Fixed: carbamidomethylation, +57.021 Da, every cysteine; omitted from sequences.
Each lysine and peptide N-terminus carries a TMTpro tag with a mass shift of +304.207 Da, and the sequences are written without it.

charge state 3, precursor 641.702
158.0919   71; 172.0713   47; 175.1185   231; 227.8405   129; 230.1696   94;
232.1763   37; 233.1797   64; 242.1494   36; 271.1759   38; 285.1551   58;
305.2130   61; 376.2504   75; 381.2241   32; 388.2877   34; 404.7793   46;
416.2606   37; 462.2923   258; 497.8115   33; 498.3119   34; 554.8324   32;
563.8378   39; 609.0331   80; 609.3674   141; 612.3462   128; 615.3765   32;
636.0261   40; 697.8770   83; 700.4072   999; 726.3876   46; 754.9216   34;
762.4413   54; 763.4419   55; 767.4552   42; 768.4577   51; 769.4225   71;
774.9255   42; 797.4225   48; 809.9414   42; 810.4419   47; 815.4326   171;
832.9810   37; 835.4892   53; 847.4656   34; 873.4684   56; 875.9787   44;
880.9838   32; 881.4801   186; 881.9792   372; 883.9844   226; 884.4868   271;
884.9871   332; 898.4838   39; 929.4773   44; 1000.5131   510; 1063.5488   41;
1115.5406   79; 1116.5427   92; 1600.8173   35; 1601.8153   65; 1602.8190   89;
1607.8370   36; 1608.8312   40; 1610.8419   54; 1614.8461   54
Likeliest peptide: AKDANN(deam)GNLQLR
Assignment confidence: 99%
Also possible: none
Modified residues: deamidation on N6
Theoretical neutral mass: 1922.0831 Da
Protein match: Lupus La protein (SSB, P05455)
Position in protein: 286-297
Protein's organism: Homo sapiens
Order not shown by the fragments: G7-N8, Q10-L11
What each peak is: 700.4072 = y6, 1000.5131 = y9, 462.2923 = b3(2+), 175.1185 = y1, 815.4326 = y7, 612.3462 = b6(2+), 1116.5427 = y10 13C, 697.8770 = b8(2+), 1115.5406 = y10, 376.2504 = b1, 158.0919 = y1-NH3, 305.2130 = intact tag, 285.1551 = internal GNL, 810.4419 = b10-NH3(2+) 13C, 172.0713 = internal GN, 404.7793 = b2(2+), 929.4773 = y8, 809.9414 = b10-NH3(2+), 636.0261 = p-NH3(3+), 271.1759 = y2-NH3, 416.2606 = y3, 242.1494 = internal LQ, 498.3119 = b4(2+) 13C, 497.8115 = b4(2+), 554.8324 = b5(2+)

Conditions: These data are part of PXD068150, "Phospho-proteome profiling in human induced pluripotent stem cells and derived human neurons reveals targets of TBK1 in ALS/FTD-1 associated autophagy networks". Sampled organism(s): Homo sapiens. Experimental condition: method: TMTpro 18-plex, Orbitrap HCD MS2. Cleavage enzyme: trypsin. The spectra were recorded with HCD fragmentation.